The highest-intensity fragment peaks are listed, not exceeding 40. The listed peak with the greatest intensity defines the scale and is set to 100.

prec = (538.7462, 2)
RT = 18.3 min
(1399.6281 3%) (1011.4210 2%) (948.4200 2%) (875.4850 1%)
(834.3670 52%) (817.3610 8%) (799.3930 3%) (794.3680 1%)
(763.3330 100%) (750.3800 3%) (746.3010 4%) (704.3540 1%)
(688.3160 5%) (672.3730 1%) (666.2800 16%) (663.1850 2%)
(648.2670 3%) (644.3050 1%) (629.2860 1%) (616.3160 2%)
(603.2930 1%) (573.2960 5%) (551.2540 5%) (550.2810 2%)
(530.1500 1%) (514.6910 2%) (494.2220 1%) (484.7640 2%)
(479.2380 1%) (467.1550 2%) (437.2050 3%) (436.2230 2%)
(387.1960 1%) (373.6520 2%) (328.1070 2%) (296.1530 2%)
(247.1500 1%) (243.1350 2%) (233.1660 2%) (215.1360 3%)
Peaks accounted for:
y3 436.22
y4 551.25
y5 666.28
y6 763.33
y7 834.37
b2 243.14
y5-H2O 648.27
y6-NH3 746.30
y6-NH3^2 373.65
a2 215.14
Ranked matches:
#1 EIAPDDFNR | high
Mods: none
Elemental formula: C46H69N13O17
Precursor error: -14.5 ppm
Matched intensity: 74%
Protein: Uncharacterized protein (PDIGIT_LOCUS5570, A0A9W4UAN7)
Protein positions: 388-396
Organism: Periconia digitata
Residues whose order the peaks leave open: E1-I2, F7-R9

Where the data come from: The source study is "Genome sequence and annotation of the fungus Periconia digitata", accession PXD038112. Origin (species): Periconia digitata. Sample conditions: strain: Y3 (CNCM I-4278); material: mycelium. Proteolysis: trypsin. Data were collected on timsTOF Pro.